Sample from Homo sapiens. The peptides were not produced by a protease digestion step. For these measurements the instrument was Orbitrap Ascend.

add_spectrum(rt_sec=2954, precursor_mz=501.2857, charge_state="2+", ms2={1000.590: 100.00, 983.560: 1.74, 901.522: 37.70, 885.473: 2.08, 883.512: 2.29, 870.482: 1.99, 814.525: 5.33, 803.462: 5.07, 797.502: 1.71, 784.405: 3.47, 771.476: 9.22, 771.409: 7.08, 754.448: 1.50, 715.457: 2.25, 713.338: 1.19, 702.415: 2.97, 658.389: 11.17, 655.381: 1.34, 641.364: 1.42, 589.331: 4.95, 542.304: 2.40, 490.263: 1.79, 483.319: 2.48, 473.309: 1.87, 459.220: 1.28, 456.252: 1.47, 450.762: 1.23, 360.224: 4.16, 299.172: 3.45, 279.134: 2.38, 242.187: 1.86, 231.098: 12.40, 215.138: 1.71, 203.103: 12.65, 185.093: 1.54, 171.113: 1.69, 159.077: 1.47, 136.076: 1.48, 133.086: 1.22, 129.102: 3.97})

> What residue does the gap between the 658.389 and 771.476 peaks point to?
The spacing comes out at 113.087. That corresponds to leucine or isoleucine (L/I), residue mass 113.084.

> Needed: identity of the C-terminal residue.
Valine [V].

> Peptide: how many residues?
It has 9 residues.

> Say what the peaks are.
ion	m/z
y3 +KNV	360.224
y4 +I	473.309
y6 +GQ	658.389
y7 +I	771.476
y8(2+) +E	450.762
b2 +TE	231.098
y6-NH3	641.364
y7-NH3	754.448
a2	203.103
internal-IGQ	299.172

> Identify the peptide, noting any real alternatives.
TEIGQIKNV
Chance of being right: 99%

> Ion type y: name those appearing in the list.
y3, y4, y6, y7 and y8.

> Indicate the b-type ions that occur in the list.
b2.

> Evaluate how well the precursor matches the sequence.
The mass error is +1.5 ppm, as the calculated m/z is 501.2849.

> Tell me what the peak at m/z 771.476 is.
Peak at m/z 771.476, assigned y7: the last 7 residues (IGQIKNV), charge 1+.